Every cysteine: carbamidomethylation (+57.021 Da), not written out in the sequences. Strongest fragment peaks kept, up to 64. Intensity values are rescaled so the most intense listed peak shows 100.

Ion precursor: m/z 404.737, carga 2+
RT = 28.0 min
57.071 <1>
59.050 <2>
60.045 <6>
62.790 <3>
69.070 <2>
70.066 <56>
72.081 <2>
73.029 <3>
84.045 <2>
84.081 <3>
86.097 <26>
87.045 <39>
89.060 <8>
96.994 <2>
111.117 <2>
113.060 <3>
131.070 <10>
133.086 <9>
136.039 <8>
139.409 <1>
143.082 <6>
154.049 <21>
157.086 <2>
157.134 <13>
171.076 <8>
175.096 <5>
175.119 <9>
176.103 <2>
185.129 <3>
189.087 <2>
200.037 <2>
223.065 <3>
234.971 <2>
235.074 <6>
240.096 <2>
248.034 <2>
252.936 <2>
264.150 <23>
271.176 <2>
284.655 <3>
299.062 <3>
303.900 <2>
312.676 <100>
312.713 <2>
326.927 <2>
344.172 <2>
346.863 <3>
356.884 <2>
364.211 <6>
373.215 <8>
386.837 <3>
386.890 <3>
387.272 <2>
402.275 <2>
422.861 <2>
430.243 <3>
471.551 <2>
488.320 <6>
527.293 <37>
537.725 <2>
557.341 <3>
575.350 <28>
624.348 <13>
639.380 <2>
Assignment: LAPPSPAR (confidence 80%)
Neutral mass: 807.459 Da
Fragment ions:
y6++	312.676
Imm-P	70.066
y5+	527.293
Imm-L/I	86.097
y5++	264.150
y6+	624.348
a2+	157.134
y1+	175.119
Imm-S	60.045
y4+	430.243
b2+	185.129

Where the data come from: The sample derives from Mus musculus. The sample: medium: heavy lysine (13C6-lysine) diet. Enzymatic digestion was performed using trypsin. Data were collected with HCD fragmentation on Q Exactive.